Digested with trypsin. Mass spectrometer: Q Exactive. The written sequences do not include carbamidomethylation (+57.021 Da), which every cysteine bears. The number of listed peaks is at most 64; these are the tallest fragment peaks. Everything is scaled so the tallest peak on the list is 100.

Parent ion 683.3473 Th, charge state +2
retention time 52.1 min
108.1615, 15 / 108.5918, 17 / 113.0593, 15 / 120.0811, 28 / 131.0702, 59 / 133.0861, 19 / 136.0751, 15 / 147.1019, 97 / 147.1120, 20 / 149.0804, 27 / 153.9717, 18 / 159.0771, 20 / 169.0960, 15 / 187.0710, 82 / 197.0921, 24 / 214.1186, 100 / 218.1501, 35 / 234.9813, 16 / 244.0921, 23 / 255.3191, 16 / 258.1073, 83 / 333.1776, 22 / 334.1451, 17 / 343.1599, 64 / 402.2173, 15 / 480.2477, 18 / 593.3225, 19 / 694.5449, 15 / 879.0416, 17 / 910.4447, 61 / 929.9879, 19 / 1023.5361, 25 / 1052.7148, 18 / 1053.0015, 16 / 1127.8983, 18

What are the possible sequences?
1. VNEIWMLFDAK - 99%

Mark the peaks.
120.0811: imm. F, 147.1120: y1, 197.0921: b2-NH3, 214.1186: b2, 218.1501: y2, 333.1776: y3, 343.1599: b3, 480.2477: y4, 593.3225: y5, 910.4447: y7, 1023.5361: y8

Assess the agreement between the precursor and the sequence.
Referenced to the computed m/z of 683.3472, the error is +0.1 ppm.

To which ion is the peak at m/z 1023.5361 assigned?
m/z 1023.5361 is labelled y8, which refers to the last 8 residues (IWMLFDAK), charge 1+.

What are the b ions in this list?
b2 and b3.

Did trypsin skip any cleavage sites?
Missed cleavages: none.